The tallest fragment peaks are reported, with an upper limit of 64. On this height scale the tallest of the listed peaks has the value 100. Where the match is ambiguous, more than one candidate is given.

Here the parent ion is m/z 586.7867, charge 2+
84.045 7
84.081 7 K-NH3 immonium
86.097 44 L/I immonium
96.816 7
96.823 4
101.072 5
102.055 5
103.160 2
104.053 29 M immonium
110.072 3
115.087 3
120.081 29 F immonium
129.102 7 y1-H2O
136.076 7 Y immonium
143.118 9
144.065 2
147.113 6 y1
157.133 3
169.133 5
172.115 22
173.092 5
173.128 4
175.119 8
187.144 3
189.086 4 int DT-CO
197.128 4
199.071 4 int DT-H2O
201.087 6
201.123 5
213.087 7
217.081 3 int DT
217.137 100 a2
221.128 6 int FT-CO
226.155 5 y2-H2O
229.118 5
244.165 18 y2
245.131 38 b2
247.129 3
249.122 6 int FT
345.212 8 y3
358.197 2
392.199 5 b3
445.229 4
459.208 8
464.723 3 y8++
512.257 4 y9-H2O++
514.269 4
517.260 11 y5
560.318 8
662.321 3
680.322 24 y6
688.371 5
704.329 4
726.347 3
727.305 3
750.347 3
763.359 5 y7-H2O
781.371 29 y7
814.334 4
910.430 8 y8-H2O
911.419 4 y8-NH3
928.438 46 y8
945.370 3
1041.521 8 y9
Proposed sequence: MLFTYGDTPK
Probability: 99%
Chemical formula: C54H81N11O16S | Bond coverage: 8 of 9 | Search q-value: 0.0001 | Observed mass: 1171.559 Da

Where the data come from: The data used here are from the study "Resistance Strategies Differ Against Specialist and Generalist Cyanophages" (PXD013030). Conditions of this sample: organism: Synechococcus; treatment: uninfected. The digestion used trypsin. Instrument: Q Exactive, HCD.